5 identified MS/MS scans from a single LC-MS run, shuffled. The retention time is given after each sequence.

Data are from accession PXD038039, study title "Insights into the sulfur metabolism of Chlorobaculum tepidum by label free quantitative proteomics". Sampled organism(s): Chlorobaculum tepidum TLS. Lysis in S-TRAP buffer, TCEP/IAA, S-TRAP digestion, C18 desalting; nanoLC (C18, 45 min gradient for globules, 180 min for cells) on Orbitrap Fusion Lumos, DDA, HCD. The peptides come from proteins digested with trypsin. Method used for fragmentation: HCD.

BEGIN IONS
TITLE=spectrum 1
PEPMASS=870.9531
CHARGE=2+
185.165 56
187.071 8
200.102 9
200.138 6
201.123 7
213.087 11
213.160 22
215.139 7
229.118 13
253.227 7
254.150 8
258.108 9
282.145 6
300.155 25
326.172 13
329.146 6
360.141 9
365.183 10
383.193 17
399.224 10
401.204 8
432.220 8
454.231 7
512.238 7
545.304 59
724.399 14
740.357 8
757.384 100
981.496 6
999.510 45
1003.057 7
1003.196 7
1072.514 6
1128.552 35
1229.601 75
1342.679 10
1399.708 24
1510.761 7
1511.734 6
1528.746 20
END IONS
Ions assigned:
- y3 +QER, 432.220
- y4 +L, 545.304
- y6 +PD, 757.384
- y8 +EI, 999.510
- y9 +E, 1128.552
- y10 +T, 1229.601
- y11 +L, 1342.679
- y12 +G, 1399.708
- y13 +E, 1528.746
- b2 +LV, 213.160
- b4 +EG, 399.224
- y6-17, 740.357
- y8-18, 981.496
- y13-17, 1511.734
- a2, 185.165
- internal EG, 187.071
- internal VE-28, 201.123
- internal PD, 213.087
- internal LT, 215.139
- internal VE, 229.118
- internal QE, 258.108
- internal EGL-18, 282.145
- internal EGL, 300.155
- internal IPD, 326.172
- internal TEE, 360.141
- internal EGLT, 401.204
- internal PDLQ, 454.231
Call: LVEGLTEEIPDLQER
Confidence: confident, 99%
RT (min): 129.4

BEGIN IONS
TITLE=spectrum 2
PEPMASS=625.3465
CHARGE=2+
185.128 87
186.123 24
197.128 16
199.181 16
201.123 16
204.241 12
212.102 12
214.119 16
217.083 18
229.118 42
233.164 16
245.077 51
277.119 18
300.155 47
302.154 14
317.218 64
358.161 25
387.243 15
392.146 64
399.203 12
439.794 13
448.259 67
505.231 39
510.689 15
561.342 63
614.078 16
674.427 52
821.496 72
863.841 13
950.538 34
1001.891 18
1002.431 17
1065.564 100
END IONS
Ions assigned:
- y3 +GIK, 317.218
- y4 +M, 448.259
- y5 +I, 561.342
- y6 +I, 674.427
- y7 +F, 821.496
- y8 +E, 950.538
- y9 +D, 1065.564
- b2 +AL, 185.128
- b3 +D, 300.155
- internal LD-28, 201.123
- internal DE-28, 217.083
- internal LD, 229.118
- internal DE, 245.077
- internal EF, 277.119
- internal IMG, 302.154
- internal LDE, 358.161
- internal DEF, 392.146
- internal LDEF, 505.231
Call: ALDEFIIMGIK
Confidence: confident, 99%
RT (min): 159.1

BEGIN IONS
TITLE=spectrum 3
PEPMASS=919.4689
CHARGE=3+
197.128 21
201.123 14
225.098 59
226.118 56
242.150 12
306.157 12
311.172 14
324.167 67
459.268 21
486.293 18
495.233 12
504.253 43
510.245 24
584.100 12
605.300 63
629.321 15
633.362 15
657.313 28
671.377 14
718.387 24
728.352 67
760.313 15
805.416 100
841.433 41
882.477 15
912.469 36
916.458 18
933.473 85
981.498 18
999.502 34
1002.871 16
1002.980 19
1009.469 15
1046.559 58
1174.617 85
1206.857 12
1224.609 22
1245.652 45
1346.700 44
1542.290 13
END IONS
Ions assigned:
- y4, 504.253
- y5 +T, 605.300
- y6 +I, 718.387
- y7 +S, 805.416
- y8 +Q, 933.473
- y9 +L, 1046.559
- y11 +GA, 1174.617
- y12 +A, 1245.652
- y13 +T, 1346.700
- b2 +SH, 225.098
- b3 +V, 324.167
- b4 +W, 510.245
- b5 +F, 657.313
- b6 +A, 728.352
- b7 +L, 841.433
- b8 +A, 912.469
- b9 +S, 999.502
- b11 +PQ, 1224.609
- b3-18, 306.157
- b9-18, 981.498
- a5, 629.321
- internal SI, 201.123
- internal PQ, 226.118
- internal LQ, 242.150
Call: SHVWFALASPQWTAGALQSITSQNR
Confidence: confident, 99%
RT (min): 177.8

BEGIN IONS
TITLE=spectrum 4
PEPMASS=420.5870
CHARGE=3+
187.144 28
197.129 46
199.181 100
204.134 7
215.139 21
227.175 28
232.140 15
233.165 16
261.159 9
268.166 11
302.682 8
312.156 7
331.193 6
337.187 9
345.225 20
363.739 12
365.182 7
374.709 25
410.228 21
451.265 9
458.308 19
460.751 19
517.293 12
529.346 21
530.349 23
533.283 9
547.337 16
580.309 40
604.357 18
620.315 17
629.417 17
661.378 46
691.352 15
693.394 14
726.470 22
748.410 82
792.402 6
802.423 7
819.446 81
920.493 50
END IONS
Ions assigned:
- y4, 547.337
- y5 +G, 604.357
- y5(2+), 302.682
- y6 +G, 661.378
- y6(2+), 331.193
- y7 +S, 748.410
- y7(2+), 374.709
- y8 +A, 819.446
- y8(2+), 410.228
- y9 +T, 920.493
- y9(2+), 460.751
- y10(2+) +L, 517.293
- b2 +II, 227.175
- y8-17, 802.423
- a2, 199.181
- internal LT-28, 187.144
- internal LT-18, 197.129
- internal LT, 215.139
Call: IILTASGGPFRK
Confidence: confident, 99%
RT (min): 99.5

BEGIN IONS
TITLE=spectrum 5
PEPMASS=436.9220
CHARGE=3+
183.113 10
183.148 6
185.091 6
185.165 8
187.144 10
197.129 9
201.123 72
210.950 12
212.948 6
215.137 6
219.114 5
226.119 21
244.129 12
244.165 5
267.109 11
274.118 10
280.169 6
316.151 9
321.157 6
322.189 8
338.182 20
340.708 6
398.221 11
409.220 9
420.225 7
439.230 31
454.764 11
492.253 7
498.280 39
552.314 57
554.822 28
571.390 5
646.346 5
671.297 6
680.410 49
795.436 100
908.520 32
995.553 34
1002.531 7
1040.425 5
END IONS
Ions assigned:
- y2 +YR, 338.182
- y3 +T, 439.230
- y4 +L, 552.314
- y5 +K, 680.410
- y5(2+), 340.708
- y6 +D, 795.436
- y6(2+), 398.221
- y7 +I, 908.520
- y7(2+), 454.764
- y8 +S, 995.553
- y8(2+), 498.280
- y9(2+) +L, 554.822
- b2 +TV, 201.123
- y2-17, 321.157
- b2-18, 183.113
- internal LT-28, 187.144
- internal LT-18, 197.129
- internal LT, 215.137
- internal DK, 244.129
- internal SID, 316.151
Call: TVLSIDKLTYR
Confidence: confident, 99%
RT (min): 110.2